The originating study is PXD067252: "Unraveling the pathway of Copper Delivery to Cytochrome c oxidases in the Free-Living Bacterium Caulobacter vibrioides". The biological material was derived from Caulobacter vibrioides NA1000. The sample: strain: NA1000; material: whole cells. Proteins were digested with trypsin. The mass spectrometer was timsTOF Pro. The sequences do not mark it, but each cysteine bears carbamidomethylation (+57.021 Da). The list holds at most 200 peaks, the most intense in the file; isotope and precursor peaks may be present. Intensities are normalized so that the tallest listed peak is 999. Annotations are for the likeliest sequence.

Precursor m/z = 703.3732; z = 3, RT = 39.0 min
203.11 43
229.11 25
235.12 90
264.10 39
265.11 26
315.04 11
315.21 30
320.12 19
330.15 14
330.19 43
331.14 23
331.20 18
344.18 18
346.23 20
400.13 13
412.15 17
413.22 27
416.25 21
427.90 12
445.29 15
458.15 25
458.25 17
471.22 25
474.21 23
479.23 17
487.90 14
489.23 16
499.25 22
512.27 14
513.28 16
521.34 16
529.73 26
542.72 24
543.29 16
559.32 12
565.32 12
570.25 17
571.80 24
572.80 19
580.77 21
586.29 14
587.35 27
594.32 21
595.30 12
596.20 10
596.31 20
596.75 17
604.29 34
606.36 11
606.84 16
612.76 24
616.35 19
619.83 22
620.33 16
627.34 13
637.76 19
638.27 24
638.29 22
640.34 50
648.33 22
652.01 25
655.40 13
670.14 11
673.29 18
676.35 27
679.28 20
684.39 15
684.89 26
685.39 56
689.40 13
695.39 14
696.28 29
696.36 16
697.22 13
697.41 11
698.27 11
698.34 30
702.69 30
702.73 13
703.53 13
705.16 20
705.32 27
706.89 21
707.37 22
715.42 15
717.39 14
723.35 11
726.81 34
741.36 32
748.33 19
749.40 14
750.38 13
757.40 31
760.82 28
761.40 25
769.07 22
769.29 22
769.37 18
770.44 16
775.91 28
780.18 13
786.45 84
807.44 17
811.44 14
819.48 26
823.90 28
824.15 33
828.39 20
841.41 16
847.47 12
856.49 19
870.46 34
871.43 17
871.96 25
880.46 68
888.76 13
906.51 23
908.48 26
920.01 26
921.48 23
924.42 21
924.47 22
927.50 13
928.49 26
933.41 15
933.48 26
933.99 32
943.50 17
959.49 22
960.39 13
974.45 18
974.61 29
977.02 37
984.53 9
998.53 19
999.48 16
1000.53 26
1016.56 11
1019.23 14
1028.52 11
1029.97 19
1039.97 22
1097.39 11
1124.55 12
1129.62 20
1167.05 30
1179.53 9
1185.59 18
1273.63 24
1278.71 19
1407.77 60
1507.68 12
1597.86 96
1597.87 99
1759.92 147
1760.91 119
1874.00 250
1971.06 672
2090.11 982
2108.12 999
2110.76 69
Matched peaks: y_5 (559.32), y_6 (715.42), y_7 (786.45), y_8(2+) (458.25), y_12(2+) (684.39), y_14 (1597.86), y_16 (1874.00), y_17 (1971.06), b_2 (235.12), b_6 (741.36), y_6-H2O (697.41), y_15-H2O(2+) (871.96), y_16-H2O(2+) (928.49), y_17-H2O(2+) (977.02), b_6-H2O (723.35), p (2108.12), int(TEL) (344.18)
ID: HPIYTELLPEEARDVIGR [90%]
Precursor error: -4.0 ppm; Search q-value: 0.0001; Order taken from the database: I3-Y4, T5-E6, L7-E10, D14-R18